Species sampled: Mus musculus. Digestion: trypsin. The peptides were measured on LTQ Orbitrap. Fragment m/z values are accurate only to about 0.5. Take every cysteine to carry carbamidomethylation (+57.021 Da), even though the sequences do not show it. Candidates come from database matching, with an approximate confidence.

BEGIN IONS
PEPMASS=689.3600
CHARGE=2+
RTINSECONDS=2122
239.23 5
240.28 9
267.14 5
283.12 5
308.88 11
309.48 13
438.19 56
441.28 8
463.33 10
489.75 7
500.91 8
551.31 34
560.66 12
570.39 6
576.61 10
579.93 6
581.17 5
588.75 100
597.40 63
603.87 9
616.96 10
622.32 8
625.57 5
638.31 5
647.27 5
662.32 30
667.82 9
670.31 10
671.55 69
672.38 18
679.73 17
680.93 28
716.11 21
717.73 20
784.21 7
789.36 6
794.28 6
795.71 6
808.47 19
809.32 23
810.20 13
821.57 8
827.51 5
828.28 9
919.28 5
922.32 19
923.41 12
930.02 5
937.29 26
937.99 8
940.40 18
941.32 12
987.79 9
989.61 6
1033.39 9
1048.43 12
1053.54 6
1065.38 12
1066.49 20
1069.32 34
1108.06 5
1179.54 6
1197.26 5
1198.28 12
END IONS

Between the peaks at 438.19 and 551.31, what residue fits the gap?
For a gap of 113.12, the match is leucine or isoleucine (L/I), with residue mass 113.08.

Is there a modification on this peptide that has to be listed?
Yes, specifically a heavy SILAC label on R11.

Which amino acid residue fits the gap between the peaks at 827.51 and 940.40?
gap=112.89; residue=leucine or isoleucine (L/I); residue mass=113.08

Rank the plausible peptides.
ALQQEQEIEQR(+6.02)
Conf.: firm

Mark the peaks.
mz,ion
438.19,y3+
441.28,b4+
551.31,y4+
570.39,b5+
597.40,y9++
662.32,y5-H2O+
670.31,a6+
808.47,y6+
809.32,b7-H2O+
810.20,b7-H2O+ M+1
827.51,b7+
919.28,y7-H2O+
922.32,b8-H2O+
937.29,y7+
940.40,b8+
941.32,b8+ M+1
1048.43,y8-NH3+
1065.38,y8+
1069.32,b9+
1179.54,b10-H2O+